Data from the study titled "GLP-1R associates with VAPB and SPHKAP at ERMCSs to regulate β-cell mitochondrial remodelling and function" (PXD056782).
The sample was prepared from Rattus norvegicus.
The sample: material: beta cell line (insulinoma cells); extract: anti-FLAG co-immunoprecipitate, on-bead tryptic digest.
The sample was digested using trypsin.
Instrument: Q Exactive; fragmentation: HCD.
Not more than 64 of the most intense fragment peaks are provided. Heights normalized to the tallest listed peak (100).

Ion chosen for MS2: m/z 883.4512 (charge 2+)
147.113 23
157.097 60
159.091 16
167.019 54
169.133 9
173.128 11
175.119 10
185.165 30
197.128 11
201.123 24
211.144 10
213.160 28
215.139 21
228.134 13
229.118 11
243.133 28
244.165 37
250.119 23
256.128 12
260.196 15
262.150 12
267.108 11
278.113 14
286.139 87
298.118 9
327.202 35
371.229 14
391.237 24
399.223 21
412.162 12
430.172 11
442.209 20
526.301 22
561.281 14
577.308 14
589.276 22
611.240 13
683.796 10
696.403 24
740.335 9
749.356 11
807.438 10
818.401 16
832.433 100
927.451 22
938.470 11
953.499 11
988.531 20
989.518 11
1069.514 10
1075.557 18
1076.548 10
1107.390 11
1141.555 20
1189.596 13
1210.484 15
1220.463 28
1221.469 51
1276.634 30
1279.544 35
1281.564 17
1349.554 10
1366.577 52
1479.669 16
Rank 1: VLNYSNSGVPSAWFPK
Certainty: 99%
PTMs: none; Chemical formula: C83H120N20O23; Precursor error: +2.4 ppm; Share of listed intensity explained: 32%; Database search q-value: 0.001; Protein: CMP-N-acetylneuraminate-beta-galactosamide-alpha-2,3-sialyltransferase 1 (St3gal1, Q6H8N0); Protein positions: 25-40; Measured neutral mass: 1764.888 Da; Cleavage: one end was not made by the enzyme; Residues the ladder does not order: V1-L2, G8-V9, P10-A12
Assignments:
147.11 y1 +K
244.17 y2 +P
391.24 y3 +F
832.43 y7
988.53 y9 +GV
1075.56 y10 +S
1276.63 y12 +SN
213.16 b2 +VL
327.20 b3 +N
577.31 b5 +YS
1189.60 b12
185.17 a2
256.13 internal PSA
442.21 internal PSAW
589.28 internal PSAWF
159.09 W immonium